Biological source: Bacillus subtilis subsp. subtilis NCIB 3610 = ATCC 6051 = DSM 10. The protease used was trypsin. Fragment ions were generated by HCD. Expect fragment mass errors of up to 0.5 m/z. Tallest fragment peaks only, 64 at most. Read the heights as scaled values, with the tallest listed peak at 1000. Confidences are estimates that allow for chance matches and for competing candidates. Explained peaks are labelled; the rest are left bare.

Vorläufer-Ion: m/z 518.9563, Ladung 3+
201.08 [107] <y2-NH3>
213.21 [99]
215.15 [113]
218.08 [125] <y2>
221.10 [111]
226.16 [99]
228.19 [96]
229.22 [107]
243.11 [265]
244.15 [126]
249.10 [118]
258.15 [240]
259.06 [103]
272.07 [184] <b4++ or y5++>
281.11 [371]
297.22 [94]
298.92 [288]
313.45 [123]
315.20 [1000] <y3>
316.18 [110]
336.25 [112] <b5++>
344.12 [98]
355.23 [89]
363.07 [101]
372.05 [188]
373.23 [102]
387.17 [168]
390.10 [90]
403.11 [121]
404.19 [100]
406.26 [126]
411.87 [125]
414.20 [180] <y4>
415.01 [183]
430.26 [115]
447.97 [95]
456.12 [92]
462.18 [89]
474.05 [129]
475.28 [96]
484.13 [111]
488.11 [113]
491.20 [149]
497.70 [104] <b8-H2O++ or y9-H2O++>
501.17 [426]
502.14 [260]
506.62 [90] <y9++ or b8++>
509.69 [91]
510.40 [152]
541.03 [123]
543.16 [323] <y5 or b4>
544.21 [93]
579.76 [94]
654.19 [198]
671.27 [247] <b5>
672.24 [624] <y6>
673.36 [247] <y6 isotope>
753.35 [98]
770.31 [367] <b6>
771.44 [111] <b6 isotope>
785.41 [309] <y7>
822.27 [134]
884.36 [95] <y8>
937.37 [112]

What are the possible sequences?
{"DKWIQVLEEVPAK": "high"}

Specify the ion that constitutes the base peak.
That's y3 at m/z 315.20, in other words the last 3 residues (PAK), charge 1+.

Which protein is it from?
Putative metal-dependent hydrolase YfiT (yfiT, O31562), residues 25 to 37.

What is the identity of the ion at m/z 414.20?
m/z: 414.20 | Ion: y4 | Description: the last 4 residues (VPAK), charge 1+

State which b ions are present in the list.
b5 and b6.